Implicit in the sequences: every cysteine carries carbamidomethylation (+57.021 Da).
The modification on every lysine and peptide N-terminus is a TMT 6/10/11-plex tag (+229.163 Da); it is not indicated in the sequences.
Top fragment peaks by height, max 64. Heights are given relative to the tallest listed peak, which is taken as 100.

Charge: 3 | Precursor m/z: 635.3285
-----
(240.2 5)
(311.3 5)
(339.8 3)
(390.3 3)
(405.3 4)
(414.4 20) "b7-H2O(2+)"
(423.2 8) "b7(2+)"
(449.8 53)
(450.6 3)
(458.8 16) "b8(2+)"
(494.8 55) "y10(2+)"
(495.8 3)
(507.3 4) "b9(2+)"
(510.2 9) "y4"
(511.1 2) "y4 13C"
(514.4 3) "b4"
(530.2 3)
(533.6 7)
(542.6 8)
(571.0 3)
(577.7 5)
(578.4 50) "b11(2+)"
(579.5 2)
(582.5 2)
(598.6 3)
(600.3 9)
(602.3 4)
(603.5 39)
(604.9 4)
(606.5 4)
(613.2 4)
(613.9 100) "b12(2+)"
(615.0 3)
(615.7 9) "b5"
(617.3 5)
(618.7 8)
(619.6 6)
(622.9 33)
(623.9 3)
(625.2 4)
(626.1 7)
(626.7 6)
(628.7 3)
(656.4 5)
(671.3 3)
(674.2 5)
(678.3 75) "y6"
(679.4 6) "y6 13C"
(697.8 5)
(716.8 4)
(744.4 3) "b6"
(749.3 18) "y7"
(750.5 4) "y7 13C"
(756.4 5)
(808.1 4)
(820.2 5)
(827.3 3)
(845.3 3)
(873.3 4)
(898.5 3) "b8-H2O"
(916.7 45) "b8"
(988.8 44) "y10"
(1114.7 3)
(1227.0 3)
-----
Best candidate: AAAATETAPAAAPAPEQH (confident, 99%)
Modifications: only the fixed ones; Theoretical neutral mass: 1902.9638 Da; Protein's organism: Paratrimastix pyriformis; Specificity: one end was not made by the enzyme

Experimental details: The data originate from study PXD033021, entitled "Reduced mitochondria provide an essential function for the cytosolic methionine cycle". The sample is from Paratrimastix pyriformis. The sample: material: cells; tmt channels: differential centrifugation subcellular fractions (LOPIT). Proteins were digested with trypsin. Tandem mass spectra were obtained on Orbitrap Fusion by means of CID fragmentation. Fragments were measured at unit resolution, so match them within 0.5 m/z.